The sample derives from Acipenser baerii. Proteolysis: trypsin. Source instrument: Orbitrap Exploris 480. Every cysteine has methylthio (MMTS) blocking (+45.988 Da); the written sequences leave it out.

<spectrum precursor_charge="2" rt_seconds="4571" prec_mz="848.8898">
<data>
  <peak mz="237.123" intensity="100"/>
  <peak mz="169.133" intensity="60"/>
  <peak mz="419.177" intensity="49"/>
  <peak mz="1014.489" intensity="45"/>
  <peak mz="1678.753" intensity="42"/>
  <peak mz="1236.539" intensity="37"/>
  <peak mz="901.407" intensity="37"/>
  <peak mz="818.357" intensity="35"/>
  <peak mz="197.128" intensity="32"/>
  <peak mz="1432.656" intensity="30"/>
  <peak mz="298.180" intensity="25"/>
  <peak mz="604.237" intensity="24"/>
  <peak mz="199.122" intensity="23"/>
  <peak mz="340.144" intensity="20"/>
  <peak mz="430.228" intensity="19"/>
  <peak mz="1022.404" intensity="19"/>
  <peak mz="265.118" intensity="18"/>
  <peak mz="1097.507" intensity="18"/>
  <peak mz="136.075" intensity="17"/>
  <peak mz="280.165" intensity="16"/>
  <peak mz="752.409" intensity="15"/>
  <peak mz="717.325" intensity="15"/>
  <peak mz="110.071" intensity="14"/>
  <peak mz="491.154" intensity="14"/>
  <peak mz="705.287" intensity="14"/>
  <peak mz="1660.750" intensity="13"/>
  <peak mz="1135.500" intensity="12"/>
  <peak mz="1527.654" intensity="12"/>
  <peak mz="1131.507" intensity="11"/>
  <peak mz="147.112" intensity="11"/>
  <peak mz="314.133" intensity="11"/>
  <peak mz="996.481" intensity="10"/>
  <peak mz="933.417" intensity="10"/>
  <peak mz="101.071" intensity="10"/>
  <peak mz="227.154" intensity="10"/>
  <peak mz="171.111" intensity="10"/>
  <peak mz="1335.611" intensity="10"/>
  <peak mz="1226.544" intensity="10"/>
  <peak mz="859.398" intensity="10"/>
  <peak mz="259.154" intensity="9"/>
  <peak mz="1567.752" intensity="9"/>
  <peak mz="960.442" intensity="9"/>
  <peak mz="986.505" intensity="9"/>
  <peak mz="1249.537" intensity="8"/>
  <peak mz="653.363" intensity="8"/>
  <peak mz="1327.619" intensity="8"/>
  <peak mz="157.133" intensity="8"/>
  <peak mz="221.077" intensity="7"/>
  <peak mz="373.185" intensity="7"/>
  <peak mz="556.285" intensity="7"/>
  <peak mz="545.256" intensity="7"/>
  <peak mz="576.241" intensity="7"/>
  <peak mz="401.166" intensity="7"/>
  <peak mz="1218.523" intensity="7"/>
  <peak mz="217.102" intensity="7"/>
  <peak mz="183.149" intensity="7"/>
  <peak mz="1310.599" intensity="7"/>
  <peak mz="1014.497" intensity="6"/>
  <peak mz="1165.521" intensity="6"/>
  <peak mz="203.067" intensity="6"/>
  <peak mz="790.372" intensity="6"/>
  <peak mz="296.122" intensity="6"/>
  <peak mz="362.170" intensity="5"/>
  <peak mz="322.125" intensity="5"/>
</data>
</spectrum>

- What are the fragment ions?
  221.077 y2; 322.125 y3; 419.177 y4; 1022.404 y9; 1135.500 y10; 1236.539 y11; 1335.611 y12; 1432.656 y13; 265.118 b2; 362.170 b3; 1165.521 b10; 203.067 y2-H2O; 401.166 y4-H2O; 1218.523 y11-H2O; 237.123 a2; 296.122 internal-PTD-H2O; 314.133 internal-PTD; 491.154 internal-GFHC; 110.071 immonium H; 136.075 immonium Y

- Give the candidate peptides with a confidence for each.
  TYPVTIGFHCLPTDS (prob. 0.99)

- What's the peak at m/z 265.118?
  m/z: 265.118 | Ion: b2 | Description: the first 2 residues (TY), charge 1+